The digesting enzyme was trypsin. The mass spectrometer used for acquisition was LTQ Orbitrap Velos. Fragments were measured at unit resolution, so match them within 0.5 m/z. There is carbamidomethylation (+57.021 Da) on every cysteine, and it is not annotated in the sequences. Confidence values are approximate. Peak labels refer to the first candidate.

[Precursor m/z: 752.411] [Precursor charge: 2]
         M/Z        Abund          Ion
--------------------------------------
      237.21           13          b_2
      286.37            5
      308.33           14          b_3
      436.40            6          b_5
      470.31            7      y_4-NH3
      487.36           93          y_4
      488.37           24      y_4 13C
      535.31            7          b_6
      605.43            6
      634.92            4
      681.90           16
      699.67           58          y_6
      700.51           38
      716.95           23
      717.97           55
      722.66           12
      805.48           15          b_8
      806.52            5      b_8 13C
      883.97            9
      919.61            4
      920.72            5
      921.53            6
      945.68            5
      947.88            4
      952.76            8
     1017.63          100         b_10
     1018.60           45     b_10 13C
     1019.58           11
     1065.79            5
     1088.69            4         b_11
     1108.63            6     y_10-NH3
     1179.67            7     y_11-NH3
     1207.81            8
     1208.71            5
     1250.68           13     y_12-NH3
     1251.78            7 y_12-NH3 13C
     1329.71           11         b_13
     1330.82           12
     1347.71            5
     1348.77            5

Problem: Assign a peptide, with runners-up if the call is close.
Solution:
  VHAAGVNRPDALQR - firm

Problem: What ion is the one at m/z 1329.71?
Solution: The peak at m/z 1329.71 is the ion b_13, which here means the first 13 residues (VHAAGVNRPDALQ), charge 1+.

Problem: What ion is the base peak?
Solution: The peak at m/z 1017.63 comes from b_10, that is, the first 10 residues (VHAAGVNRPD), charge 1+.

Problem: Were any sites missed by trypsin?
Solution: It has none.